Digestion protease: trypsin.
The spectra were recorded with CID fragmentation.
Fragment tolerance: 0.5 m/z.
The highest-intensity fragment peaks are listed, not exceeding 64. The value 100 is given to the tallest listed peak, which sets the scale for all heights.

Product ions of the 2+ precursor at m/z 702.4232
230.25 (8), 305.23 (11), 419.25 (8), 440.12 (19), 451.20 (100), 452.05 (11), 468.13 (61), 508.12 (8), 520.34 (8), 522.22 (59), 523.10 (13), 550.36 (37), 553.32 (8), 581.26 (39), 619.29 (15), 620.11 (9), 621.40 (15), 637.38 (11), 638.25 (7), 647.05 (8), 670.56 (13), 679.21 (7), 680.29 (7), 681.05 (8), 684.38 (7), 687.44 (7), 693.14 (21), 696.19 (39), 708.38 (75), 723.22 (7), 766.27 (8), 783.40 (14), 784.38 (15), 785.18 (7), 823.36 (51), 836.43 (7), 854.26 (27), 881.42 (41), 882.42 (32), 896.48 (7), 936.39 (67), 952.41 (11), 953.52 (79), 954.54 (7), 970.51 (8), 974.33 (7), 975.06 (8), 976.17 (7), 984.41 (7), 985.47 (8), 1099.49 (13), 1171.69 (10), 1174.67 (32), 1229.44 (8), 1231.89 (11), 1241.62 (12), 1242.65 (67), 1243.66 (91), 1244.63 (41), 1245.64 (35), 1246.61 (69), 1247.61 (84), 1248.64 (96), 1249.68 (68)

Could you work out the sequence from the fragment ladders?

The 2+ precursor ion, m/z 702.4232, has neutral mass 1402.832 Da.

y ladder, starting at 19.018 for water plus a proton, read from the C-terminus:
y1 451.20: +432.18 = K(+304.21)
y2 550.36: +99.16 = V
y3 621.40: +71.04 = A
y4 708.38: +86.98 = S
y5 823.36: +114.98 = D
y6 936.39: +113.03 = L/I
From the last y ion to the intact peptide (MH+): 467.45 = Y with the terminal +304.21

b fragments, read from the N-terminus, starting with one proton (1.007):
b1 468.13: +467.12 = Y with the terminal +304.21
b2 581.26: +113.13 = L/I
b3 696.19: +114.93 = D
b4 783.40: +87.21 = S
b5 854.26: +70.86 = A
b6 953.52: +99.26 = V
What is left from the last b ion to MH+ less water: 432.31 = K(+304.21)

The matched peptide is (+304.21)-YIDSAVK(+304.21), calculated mass 1402.828 Da. Caveat: nothing in these steps tells L from I.

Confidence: near certain
Identified fragments:
- 451.20: y1
- 550.36: y2
- 621.40: y3
- 708.38: y4
- 823.36: y5
- 936.39: y6
- 468.13: b1
- 581.26: b2
- 696.19: b3
- 783.40: b4
- 854.26: b5
- 953.52: b6
- 679.21: b3-NH3
- 836.43: b5-H2O
- 440.12: a1
- 553.32: a2
- 693.14: p-H2O²⁺
- 452.05: y1 13C
- 954.54: b6 13C